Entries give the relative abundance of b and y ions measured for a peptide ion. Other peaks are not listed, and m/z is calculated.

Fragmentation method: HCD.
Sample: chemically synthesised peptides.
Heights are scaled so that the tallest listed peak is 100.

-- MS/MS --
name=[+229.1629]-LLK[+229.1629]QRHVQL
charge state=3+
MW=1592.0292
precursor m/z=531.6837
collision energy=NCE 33
  (496.288) 33 = y4
  (549.382) 100 = b5^2
  (617.911) 33 = b6^2
  (625.898) 33 = y8^2

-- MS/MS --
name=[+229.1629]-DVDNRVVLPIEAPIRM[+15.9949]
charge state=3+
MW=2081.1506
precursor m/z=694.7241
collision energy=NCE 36
  (166.053) 5 = y1
  (345.197) 14 = b1
  (415.222) 27 = b5^2
  (444.266) 8 = b2
  (464.756) 7 = b6^2
  (471.758) 2 = y8^2
  (514.290) 15 = b7^2
  (532.291) 3 = y4
  (559.292) 100 = b3
  (570.832) 23 = b8^2
  (603.328) 7 = y5
  (619.359) 7 = b9^2
  (675.901) 10 = b10^2
  (732.371) 3 = y6
  (740.422) 31 = b11^2
  (762.440) 17 = y13^2
  (775.941) 19 = b12^2
  (824.467) 4 = b13^2
  (869.488) 1 = y15^2
  (881.009) 4 = b14^2
  (942.508) 5 = y8
  (1027.573) 1 = b7
  (1140.657) 2 = b8

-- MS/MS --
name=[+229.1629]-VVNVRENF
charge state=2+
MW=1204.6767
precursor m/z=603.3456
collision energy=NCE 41
  (166.086) 9 = y1
  (280.129) 4 = y2
  (329.239) 49 = b1
  (399.263) 18 = b5^2
  (428.307) 38 = b2
  (463.785) 10 = b6^2
  (520.806) 6 = b7^2
  (542.350) 100 = b3
  (565.273) 6 = y4
  (641.418) 33 = b4
  (664.341) 6 = y5
  (778.384) 9 = y6
  (877.453) 29 = y7
  (926.562) 2 = b6

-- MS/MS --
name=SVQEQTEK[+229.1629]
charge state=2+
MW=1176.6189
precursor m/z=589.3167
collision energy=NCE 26
  (187.108) 27 = b2
  (315.166) 50 = b3
  (367.716) 9 = y4^2
  (376.276) 61 = y1
  (444.209) 25 = b4
  (496.267) 53 = y6^2
  (505.318) 43 = y2
  (572.267) 10 = b5
  (606.366) 100 = y3
  (734.425) 61 = y4
  (863.467) 63 = y5
  (991.526) 11 = y6

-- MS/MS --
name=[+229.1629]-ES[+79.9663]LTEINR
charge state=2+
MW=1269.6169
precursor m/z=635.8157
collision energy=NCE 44
  (175.119) 100 = y1
  (266.148) 9 = y4^2
  (289.162) 17 = y2
  (359.213) 45 = b1
  (402.246) 37 = y3
  (526.211) 3 = b2
  (531.289) 9 = y4
  (632.336) 11 = y5
  (745.420) 13 = y6
  (869.385) 2 = b5
  (982.470) 2 = b6

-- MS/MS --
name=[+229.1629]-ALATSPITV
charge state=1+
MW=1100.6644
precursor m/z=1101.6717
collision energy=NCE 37
  (219.134) 8 = y2
  (301.207) 94 = b1
  (414.291) 100 = b2
  (429.271) 7 = y4
  (485.328) 96 = b3
  (516.303) 1 = y5
  (586.376) 67 = b4
  (673.408) 41 = b5
  (770.461) 1 = b6
  (883.545) 5 = b7
  (984.593) 2 = b8

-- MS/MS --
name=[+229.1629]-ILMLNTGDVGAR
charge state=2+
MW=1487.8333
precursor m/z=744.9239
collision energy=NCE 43
  (175.119) 36 = y1
  (246.156) 3 = y2
  (303.178) 9 = y3
  (343.254) 56 = b1
  (402.246) 100 = y4
  (456.338) 47 = b2
  (517.273) 3 = y5
  (574.294) 5 = y6
  (587.379) 36 = b3
  (675.342) 4 = y7
  (700.463) 15 = b4
  (789.385) 6 = y8
  (814.506) 10 = b5
  (902.469) 7 = y9
  (915.553) 2 = b6
  (972.575) 1 = b7
  (1033.510) 8 = y10
  (1087.602) 9 = b8
  (1146.594) 13 = y11

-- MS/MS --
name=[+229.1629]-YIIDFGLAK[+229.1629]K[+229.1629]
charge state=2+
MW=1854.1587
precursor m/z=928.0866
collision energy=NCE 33
  (376.276) 35 = y1
  (393.234) 73 = b1
  (487.842) 5 = y5^2
  (506.318) 66 = b2
  (561.376) 72 = y6^2
  (618.889) 12 = y7^2
  (619.402) 37 = b3
  (675.431) 11 = y8^2
  (731.974) 14 = y9^2
  (733.534) 22 = y2
  (734.429) 100 = b4
  (740.452) 24 = b9^2
  (804.571) 25 = y3
  (881.497) 19 = b5
  (917.655) 10 = y4
  (938.518) 16 = b6
  (974.676) 34 = y5
  (1051.603) 14 = b7
  (1121.745) 74 = y6
  (1236.772) 38 = y7
  (1349.856) 38 = y8
  (1462.940) 18 = y9
  (1479.898) 7 = b9

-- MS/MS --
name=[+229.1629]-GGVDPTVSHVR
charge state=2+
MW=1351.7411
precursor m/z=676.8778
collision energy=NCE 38
  (175.119) 18 = y1
  (274.187) 3 = y2
  (287.192) 5 = b1
  (344.213) 5 = b2
  (411.246) 2 = y3
  (443.282) 7 = b3
  (498.278) 3 = y4
  (540.288) 4 = b9^2
  (558.308) 88 = b4
  (589.822) 2 = b10^2
  (756.409) 4 = b6
  (795.447) 100 = y7
  (855.477) 6 = b7
  (910.474) 3 = y8
  (942.509) 9 = b8
  (1079.568) 3 = b9

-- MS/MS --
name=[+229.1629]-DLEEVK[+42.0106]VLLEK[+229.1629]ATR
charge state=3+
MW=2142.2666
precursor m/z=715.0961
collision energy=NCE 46
  (175.119) 45 = y1
  (276.167) 9 = y2
  (345.197) 92 = b1
  (347.204) 14 = y3
  (352.734) 13 = y4^2
  (417.256) 2 = y5^2
  (458.281) 32 = b2
  (473.798) 3 = y6^2
  (493.274) 4 = b6^2
  (530.340) 7 = y7^2
  (579.874) 3 = y8^2
  (587.324) 63 = b3
  (664.927) 3 = y9^2
  (704.462) 13 = y4
  (714.461) 4 = y10^2
  (716.366) 100 = b4
  (778.982) 3 = y11^2
  (815.435) 41 = b5
  (843.504) 2 = y12^2
  (900.046) 2 = y13^2
  (946.588) 15 = y6
  (985.540) 29 = b6
  (1059.672) 21 = y7
  (1084.609) 12 = b7
  (1158.741) 13 = y8
  (1197.693) 4 = b8
  (1310.777) 1 = b9
  (1328.846) 9 = y9
  (1427.915) 3 = y10

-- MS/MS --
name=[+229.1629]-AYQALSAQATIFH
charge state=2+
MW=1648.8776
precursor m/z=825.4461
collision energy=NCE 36
  (156.077) 100 = y1
  (301.207) 13 = b1
  (303.145) 51 = y2
  (416.229) 5 = y3
  (464.271) 13 = b2
  (517.277) 3 = y4
  (588.314) 1 = y5
  (592.329) 25 = b3
  (663.366) 48 = b4
  (776.450) 48 = b5
  (863.482) 30 = b6
  (934.520) 23 = b7
  (1062.578) 19 = b8
  (1133.615) 13 = b9
  (1234.663) 14 = b10
  (1347.747) 2 = b11